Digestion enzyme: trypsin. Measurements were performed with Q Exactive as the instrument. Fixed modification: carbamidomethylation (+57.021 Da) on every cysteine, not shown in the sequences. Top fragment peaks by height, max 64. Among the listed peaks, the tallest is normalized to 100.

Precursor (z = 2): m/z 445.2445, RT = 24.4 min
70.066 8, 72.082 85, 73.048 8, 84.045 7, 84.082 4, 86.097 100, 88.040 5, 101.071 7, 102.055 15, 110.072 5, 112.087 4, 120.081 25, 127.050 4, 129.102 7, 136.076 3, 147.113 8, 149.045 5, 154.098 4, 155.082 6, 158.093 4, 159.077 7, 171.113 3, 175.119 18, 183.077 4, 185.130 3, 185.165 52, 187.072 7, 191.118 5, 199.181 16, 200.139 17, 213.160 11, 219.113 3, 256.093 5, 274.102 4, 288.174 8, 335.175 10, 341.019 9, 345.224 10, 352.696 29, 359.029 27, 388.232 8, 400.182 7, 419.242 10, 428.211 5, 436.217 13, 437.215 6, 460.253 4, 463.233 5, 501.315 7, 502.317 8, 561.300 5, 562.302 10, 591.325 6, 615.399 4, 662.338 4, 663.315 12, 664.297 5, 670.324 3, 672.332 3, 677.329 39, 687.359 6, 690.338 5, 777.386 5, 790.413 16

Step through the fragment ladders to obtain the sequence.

A precursor at m/z 445.2445 with charge 2+ means a neutral mass of 888.474 Da.

We read the y series from the C-terminus, starting from water plus a proton (19.018):
y1 147.113: +128.095 = K
y3 335.175: +188.062 = a gap consistent with G + M, or S + T
y4 463.233: +128.058 = Q
y5 562.302: +99.069 = V
y6 677.329: +115.027 = D
y7 790.413: +113.084 = L/I
Spacing between the final y ion and MH+: 99.07 = V

Partial sequence: VLDVQ<188.062>K. L = Leu or Ile.

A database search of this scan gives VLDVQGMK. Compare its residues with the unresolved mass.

GM accounts for the 188.062 gap (calc. 188.062).
Its calculated mass is 888.474 Da, and the precursor gives 888.474.

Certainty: 99%
Peak labels:
m/z 72.082: immonium V
m/z 84.045: immonium Q-NH3
m/z 84.082: immonium K-NH3
m/z 86.097: immonium L/I
m/z 88.040: immonium D
m/z 101.071: immonium Q
m/z 129.102: y1-H2O
m/z 147.113: y1
m/z 185.165: a2
m/z 213.160: b2
m/z 335.175: y3
m/z 400.182: internal-DVQG
m/z 463.233: y4
m/z 562.302: y5
m/z 677.329: y6
m/z 790.413: y7